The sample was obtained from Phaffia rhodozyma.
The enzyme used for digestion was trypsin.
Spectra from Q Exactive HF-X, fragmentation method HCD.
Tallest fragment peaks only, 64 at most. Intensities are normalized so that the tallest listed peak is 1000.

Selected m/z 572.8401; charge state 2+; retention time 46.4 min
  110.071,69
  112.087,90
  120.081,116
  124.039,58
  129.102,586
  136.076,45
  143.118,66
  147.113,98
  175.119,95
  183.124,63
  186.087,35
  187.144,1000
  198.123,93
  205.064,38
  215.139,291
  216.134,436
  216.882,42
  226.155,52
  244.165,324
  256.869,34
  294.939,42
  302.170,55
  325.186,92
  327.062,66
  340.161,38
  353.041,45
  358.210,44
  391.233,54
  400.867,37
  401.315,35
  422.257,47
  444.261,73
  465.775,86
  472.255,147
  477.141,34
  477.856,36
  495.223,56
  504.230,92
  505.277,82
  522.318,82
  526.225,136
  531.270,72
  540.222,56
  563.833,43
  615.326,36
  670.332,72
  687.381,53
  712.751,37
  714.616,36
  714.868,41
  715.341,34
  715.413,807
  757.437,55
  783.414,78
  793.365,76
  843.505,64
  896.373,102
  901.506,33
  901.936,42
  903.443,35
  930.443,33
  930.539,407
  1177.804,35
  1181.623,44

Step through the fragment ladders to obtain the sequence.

The precursor m/z of 572.8401 at charge 2+ translates to a neutral mass of 1143.666 Da.

y ladder (C-terminus first), start = water + proton (19.018):
y1 147.113: +128.095 = K
y2 244.165: +97.052 = P
y3 391.233: +147.068 = F
y4 505.277: +114.044 = N
y6 715.413: +210.136 = a gap consistent with L/I + P
y7 843.505: +128.092 = K
y8 930.539: +87.034 = S
How far from the last y ion to MH+? 214.13 = a gap consistent with L/I + T

b series from the N-terminal end, starting value H+ (1.007):
b2 215.139: +214.132 = a gap consistent with L/I + T
b3 302.170: +87.031 = S
b? 901.506: +599.336 = unidentified residues
Delta mass, final b ion to full peptide (MH+ minus water): 225.16 = a gap consistent with K + P

What the steps support is <214.132>SK<210.136>NFPK; they leave the rest open.

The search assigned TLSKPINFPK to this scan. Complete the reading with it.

TL accounts for the 214.132 gap (calc. 214.132).
PI accounts for the 210.136 gap (calc. 210.137).
Its calculated mass is 1143.665 Da, and the precursor gives 1143.666.

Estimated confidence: 0.99
Explained peaks: 120.081 is imm F, 129.102 is y1-H2O, 147.113 is y1, 187.144 is a2, 198.123 is SK-H2O internal, 215.139 is b2, 216.134 is SK internal, 226.155 is y2-H2O, 244.165 is y2, 302.170 is b3, 325.186 is PIN internal, 358.210 is y6 2+, 391.233 is y3, 422.257 is y7 2+, 465.775 is y8 2+, 472.255 is PINF internal, 505.277 is y4, 522.318 is y9 2+, 563.833 is precursor-H2O 2+, 715.413 is y6, 843.505 is y7, 901.506 is b8, 930.539 is y8